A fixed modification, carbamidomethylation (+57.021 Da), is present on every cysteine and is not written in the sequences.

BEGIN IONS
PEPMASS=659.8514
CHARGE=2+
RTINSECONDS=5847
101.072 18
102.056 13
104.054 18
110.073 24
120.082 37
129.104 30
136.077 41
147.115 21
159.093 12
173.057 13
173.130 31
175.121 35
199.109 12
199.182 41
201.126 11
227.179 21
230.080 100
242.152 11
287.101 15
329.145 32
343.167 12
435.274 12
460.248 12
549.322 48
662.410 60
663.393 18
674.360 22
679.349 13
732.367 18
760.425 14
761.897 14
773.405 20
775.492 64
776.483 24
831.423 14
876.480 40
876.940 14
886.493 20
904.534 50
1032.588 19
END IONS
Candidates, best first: {"DGNQELLNFLR": 0.99}
Modifications: none
Chemical formula: C57H91N17O19
Intensity explained: 37%
Source protein: Tyrosine-protein kinase BAZ1B (BAZ1B, Q9UIG0)
Taxon: Homo sapiens
Specificity: one end was not made by the enzyme
Fragment ions:
immonium Q: 101.07
immonium E: 102.06
immonium F: 120.08
b2+: 173.06
y1+: 175.12
b3+: 287.10
y3+: 435.27
y4+: 549.32
y5+: 662.41
y6+: 775.49
y7+: 904.53
y8+: 1032.59

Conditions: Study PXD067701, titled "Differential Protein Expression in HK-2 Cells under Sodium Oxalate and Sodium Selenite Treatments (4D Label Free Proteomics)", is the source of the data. The sample material stems from Homo sapiens. The sample: strain: HK-2; material: cells; treatment: sodium oxalate. Proteins were proteolysed with trypsin. The instrument was Q Exactive, and the fragmentation method was HCD.